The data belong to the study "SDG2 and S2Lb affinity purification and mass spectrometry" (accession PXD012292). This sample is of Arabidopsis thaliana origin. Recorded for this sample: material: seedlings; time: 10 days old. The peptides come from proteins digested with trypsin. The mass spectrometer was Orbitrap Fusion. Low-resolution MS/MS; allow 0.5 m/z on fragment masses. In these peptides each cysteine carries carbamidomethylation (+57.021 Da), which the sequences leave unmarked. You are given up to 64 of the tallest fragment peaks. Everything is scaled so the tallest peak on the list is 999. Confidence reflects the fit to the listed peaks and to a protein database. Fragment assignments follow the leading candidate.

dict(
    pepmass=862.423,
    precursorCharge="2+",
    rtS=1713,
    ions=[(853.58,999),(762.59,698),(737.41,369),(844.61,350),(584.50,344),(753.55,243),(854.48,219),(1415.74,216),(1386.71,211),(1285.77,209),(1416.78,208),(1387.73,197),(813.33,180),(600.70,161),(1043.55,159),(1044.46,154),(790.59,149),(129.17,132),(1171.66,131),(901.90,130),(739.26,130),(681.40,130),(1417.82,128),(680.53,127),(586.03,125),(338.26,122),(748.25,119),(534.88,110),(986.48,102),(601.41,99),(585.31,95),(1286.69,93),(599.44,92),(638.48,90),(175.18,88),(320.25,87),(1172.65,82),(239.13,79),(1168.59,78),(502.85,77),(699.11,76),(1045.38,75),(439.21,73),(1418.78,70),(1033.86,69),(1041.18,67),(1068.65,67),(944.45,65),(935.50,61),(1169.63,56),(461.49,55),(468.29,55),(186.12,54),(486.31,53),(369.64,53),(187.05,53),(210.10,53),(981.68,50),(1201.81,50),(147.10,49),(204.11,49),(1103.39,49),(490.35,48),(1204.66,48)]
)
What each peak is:
175.18	y1 +R
680.53	y6
1043.55	y9 +YAE
1171.66	y10 +Q
1285.77	y11 +N
1386.71	y12 +T
762.59	y13 2+ +H
813.33	y14 2+ +T
338.26	b3 +VTH
439.21	b4 +T
681.40	b6 +NQ
844.61	b7 +Y
753.55	y13-H2O 2+
320.25	b3-H2O
853.58	precursor-H2O 2+
1286.69	y11 13C
1387.73	y12 13C
Possible identities:
- VTHTNQYAEAGTYLR | 99%
Modifications: none; Formula: C75H114N22O25; Backbone bonds with an ion: 9 of 14; Precursor neutral mass: 1722.831 Da